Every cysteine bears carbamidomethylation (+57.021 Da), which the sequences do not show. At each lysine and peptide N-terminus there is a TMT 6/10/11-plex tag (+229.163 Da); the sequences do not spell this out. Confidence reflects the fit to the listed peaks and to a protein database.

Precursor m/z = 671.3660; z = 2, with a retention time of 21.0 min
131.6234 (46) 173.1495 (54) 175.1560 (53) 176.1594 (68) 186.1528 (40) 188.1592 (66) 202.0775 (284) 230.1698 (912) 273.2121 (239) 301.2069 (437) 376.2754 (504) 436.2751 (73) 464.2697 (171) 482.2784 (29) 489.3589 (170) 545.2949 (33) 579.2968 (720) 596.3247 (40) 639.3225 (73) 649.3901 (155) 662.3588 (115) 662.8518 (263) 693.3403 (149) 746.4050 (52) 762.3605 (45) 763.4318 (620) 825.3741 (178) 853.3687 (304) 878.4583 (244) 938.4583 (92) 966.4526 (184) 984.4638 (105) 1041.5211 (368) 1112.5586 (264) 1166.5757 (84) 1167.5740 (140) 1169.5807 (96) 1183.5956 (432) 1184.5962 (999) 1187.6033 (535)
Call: AYDNCIK (0.99)
Elemental formula: C53[13C]8H98N12[15N]2O17S | Calculated monoisotopic mass: 1340.7164 Da | Error: +0.8 ppm | Backbone bonds with an ion: 6 of 6 | Neutral mass: 1340.717 Da
Labelled peaks:
131.6234 (46) [?] 173.1495 (54) [?] 175.1560 (53) [?] 176.1594 (68) [?] 186.1528 (40) [?] 188.1592 (66) [?] 202.0775 (284) [?] 230.1698 (912) [cleaved tag] 273.2121 (239) [a1] 301.2069 (437) [b1] 376.2754 (504) [y1] 436.2751 (73) [a2] 464.2697 (171) [b2] 482.2784 (29) [?] 489.3589 (170) [y2] 545.2949 (33) [?] 579.2968 (720) [b3] 596.3247 (40) [?] 639.3225 (73) [?] 649.3901 (155) [y3] 662.3588 (115) [precursor-H2O^2+] 662.8518 (263) [precursor-NH3^2+] 693.3403 (149) [b4] 746.4050 (52) [y4-NH3] 762.3605 (45) [?] 763.4318 (620) [y4] 825.3741 (178) [a5] 853.3687 (304) [b5] 878.4583 (244) [y5] 938.4583 (92) [a6] 966.4526 (184) [b6] 984.4638 (105) [?] 1041.5211 (368) [y6] 1112.5586 (264) [?] 1166.5757 (84) [?] 1167.5740 (140) [?] 1169.5807 (96) [?] 1183.5956 (432) [?] 1184.5962 (999) [?] 1187.6033 (535) [?]

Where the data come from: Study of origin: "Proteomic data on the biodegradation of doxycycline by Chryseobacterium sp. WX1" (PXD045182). Species sampled: Chryseobacterium sp. P567. The sample: strain: WX1; material: cells; time: 24 h; medium: doxycycline degradation medium. The digestion used trypsin. These are HCD spectra acquired on Orbitrap Exploris 480.